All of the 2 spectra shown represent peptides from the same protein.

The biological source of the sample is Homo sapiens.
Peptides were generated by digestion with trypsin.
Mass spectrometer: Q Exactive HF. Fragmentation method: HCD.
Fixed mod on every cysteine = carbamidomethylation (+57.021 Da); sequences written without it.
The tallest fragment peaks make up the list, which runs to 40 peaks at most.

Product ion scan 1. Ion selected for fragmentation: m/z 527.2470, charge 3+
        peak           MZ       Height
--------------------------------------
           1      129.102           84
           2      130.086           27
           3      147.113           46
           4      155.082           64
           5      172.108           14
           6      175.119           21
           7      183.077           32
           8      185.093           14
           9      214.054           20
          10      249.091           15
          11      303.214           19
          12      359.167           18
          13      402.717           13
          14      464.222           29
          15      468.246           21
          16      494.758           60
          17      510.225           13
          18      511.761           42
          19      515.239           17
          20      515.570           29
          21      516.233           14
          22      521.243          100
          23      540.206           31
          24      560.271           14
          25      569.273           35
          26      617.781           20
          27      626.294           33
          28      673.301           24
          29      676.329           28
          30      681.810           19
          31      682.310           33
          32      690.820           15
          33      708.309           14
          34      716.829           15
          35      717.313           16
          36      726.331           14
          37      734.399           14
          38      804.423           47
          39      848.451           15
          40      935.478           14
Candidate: QAENDSSNDDKTKK 99%
Assigned peaks:
  129.102 y(1)-H2O
  130.086 y(1)-NH3
  147.113 y(1)
  172.108 a(2)
  183.077 b(2)-NH3
  468.246 y(8)²⁺
  511.761 y(9)²⁺
  521.243 precursor-H2O³⁺
  540.206 b(5)-H2O
  560.271 y(10)-H2O²⁺
  569.273 y(10)²⁺
  617.781 y(11)-NH3²⁺
  626.294 y(11)²⁺
  681.810 y(12)-H2O²⁺
  682.310 y(12)-NH3²⁺
  690.820 y(12)²⁺
  708.309 b(13)-H2O²⁺
  717.313 b(13)²⁺
  726.331 y(13)²⁺
  734.399 y(6)
  848.451 y(7)
  935.478 y(8)

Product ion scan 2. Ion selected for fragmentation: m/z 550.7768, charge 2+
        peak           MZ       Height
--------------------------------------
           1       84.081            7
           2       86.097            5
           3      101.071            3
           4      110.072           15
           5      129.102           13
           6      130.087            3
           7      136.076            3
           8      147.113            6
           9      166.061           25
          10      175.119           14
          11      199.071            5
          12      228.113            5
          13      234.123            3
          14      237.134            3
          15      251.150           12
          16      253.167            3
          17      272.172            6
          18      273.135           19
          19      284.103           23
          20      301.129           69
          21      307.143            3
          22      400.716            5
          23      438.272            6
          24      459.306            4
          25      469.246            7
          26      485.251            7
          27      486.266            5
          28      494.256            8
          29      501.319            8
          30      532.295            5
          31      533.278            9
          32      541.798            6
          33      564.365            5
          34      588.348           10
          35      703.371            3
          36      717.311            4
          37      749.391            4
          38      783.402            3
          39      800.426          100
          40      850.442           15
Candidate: YHPDEVGKR 99%
Assigned peaks:
  84.081 immonium K-NH3
  110.072 immonium H
  136.076 immonium Y
  175.119 y(1)
  273.135 a(2)
  301.129 b(2)
  400.716 y(7)²⁺
  459.306 y(4)
  469.246 y(8)²⁺
  588.348 y(5)
  703.371 y(6)
  783.402 y(7)-NH3
  800.426 y(7)

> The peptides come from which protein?
Serrate RNA effector molecule homolog (SRRT, Q9BXP5).

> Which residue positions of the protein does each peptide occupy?
YHPDEVGKR (201-209), QAENDSSNDDKTKK (314-327).

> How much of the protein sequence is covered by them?
23 of 876 residues covered (3%).